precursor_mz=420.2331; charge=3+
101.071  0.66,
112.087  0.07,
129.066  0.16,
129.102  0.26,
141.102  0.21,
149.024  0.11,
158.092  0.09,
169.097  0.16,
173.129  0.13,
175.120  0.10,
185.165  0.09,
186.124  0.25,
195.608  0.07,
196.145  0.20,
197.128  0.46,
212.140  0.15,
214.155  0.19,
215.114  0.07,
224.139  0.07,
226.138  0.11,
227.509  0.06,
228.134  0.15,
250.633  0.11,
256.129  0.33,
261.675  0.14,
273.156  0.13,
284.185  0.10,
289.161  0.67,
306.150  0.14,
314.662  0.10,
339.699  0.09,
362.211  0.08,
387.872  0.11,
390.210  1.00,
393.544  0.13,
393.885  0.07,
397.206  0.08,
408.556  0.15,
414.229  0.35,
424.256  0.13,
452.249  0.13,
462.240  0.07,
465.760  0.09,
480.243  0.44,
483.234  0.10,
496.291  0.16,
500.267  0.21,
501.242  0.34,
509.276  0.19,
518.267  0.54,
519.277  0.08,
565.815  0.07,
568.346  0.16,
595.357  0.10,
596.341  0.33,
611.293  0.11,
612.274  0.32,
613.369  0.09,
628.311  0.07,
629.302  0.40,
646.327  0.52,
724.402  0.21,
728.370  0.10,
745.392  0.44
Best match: QLSK[Carbamidomethyl]VQQTGGR
Confidence: 90%
Monoisotopic mass: 1257.6789 Da
Error: -1.2 ppm
Share of listed intensity explained: 58%
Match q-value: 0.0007
Protein: Prohibitin-2 (PHB2, P50085)
Species: Saccharomyces cerevisiae
Measured neutral mass: 1257.677 Da
Residues whose order the peaks leave open: none
Fragment annotation:
390.210: y4
289.161: y3
101.071: a1
518.267: y5
646.327: y6
745.392: y7
629.302: y6-NH3
414.229: precursor-H2O³⁺
501.242: y5-NH3
596.341: b5-NH3
724.402: b6-NH3
509.276: y9²⁺
214.155: a2
496.291: b4-H2O
228.134: internal VQ
273.156: internal SK[Carbamidomethyl]
250.633: y5-H2O²⁺
595.357: b5-H2O
314.662: y6-H2O²⁺
728.370: y7-NH3
175.120: y1
158.092: y1-NH3
613.369: b5
465.760: y8²⁺
362.211: b6-H2O²⁺
565.815: y10²⁺
628.311: y6-H2O
112.087: Imm-R-NH3
215.114: y2-NH3
224.139: b2-H2O
195.608: y4²⁺

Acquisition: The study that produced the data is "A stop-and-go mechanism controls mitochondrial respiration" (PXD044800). Species: Saccharomyces cerevisiae. Mitochondria solubilised in digitonin for blue-native PAGE slices, or in Laemmli buffer for SDS-PAGE sections; in-gel tryptic digestion; nano-LC C18 reversed phase; Orbitrap Exploris 480, positive mode, data-dependent HCD MS/MS, label-free. Protease: trypsin. The measurements were made on Orbitrap Exploris 480.